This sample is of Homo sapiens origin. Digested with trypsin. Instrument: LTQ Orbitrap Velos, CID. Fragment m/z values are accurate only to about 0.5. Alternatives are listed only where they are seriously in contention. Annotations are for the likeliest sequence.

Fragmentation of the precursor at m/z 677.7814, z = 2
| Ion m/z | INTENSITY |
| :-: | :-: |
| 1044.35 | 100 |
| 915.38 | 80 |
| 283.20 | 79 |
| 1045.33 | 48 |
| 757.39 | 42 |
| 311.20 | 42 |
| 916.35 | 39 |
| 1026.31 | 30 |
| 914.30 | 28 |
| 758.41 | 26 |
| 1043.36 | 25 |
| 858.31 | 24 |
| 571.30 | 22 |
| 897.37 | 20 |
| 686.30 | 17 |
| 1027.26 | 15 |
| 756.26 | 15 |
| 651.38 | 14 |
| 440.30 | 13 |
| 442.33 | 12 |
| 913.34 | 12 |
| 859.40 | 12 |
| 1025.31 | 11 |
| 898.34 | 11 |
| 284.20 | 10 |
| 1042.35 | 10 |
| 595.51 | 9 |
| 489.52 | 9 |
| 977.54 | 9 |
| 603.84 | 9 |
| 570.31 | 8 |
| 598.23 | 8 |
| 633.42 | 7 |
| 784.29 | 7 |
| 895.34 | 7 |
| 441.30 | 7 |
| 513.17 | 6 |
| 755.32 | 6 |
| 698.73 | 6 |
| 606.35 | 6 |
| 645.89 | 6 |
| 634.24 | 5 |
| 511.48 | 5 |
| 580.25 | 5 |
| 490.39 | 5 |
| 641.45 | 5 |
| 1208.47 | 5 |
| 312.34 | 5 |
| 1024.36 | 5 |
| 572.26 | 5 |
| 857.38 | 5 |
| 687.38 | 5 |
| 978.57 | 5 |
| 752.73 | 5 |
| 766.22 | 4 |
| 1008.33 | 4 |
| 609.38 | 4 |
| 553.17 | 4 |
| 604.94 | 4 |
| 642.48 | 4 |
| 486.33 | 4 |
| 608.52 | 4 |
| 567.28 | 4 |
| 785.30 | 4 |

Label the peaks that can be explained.
283.20 [a2], 311.20 [y2 or b2], 440.30 [b3], 442.33 [y3], 553.17 [y4-H2O], 570.31 [a5], 571.30 [y4], 572.26 [y4 iso1], 580.25 [b5-H2O], 595.51 [y10-H2O++], 598.23 [b5], 651.38 [b6-H2O], 686.30 [y5], 687.38 [y5 iso1], 757.39 [y6], 758.41 [y6 iso1], 784.29 [b7], 785.30 [b7 iso1], 858.31 [y7], 859.40 [y7 iso1], 895.34 [b8-H2O], 897.37 [y8-H2O], 913.34 [b8], 915.38 [y8], 916.35 [y8 iso1], 1026.31 [b9-H2O], 1027.26 [b9-H2O iso1], 1044.35 [y9 or b9]

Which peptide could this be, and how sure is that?
FYEGTADEMC(cam)K(+4) (confidence 99%)

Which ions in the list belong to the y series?
y3, y4, y5, y6, y7 and y8.

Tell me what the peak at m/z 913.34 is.
The peak at m/z 913.34 is assigned to b8, which represents the first 8 residues (FYEGTADE), charge 1+.

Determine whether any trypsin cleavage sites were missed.
No.

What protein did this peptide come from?
Hydroxyacylglutathione hydrolase, mitochondrial (HAGH, Q16775), residues 192 to 202.